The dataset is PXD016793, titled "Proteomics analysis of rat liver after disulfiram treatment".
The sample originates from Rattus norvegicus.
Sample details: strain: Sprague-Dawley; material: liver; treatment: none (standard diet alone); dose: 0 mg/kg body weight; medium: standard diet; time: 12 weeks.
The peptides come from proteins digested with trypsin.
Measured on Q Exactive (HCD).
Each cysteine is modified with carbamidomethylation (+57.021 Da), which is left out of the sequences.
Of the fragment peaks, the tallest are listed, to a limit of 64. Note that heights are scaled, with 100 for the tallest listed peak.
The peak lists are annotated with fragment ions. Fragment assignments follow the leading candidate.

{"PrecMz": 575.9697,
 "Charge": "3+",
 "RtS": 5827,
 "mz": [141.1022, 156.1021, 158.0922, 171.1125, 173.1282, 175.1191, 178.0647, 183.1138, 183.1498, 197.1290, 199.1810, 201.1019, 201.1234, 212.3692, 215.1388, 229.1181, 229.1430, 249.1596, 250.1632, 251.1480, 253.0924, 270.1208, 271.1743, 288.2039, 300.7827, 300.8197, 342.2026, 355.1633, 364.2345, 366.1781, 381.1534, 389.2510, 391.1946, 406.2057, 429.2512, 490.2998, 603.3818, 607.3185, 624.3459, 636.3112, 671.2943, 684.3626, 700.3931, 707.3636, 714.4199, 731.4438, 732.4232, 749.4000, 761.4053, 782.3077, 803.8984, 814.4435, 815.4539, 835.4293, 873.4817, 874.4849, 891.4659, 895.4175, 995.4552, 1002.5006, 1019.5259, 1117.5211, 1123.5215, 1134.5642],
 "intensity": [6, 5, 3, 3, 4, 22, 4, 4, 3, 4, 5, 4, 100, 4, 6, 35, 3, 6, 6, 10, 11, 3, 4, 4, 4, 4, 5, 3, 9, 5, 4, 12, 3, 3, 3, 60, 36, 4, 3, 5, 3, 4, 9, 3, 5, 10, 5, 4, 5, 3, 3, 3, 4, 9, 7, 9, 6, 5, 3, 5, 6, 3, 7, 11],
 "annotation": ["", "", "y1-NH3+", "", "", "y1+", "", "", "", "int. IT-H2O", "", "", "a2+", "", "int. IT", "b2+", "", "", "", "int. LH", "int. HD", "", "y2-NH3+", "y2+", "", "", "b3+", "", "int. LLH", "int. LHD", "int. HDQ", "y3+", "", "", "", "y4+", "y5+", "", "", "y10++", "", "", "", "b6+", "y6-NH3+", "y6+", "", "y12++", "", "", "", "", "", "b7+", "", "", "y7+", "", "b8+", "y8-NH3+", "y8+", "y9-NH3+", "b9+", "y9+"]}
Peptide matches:
1. DLLLHDQCQITTLR (very high, 99%)
Formula: C73H124N22O24S | Backbone bonds with an ion: 12 of 13 | Source protein: NLR family member X1 (Nlrx1, Q5FVQ8) | Measured neutral mass: 1724.887 Da | Stretches of unproven order: D1-L2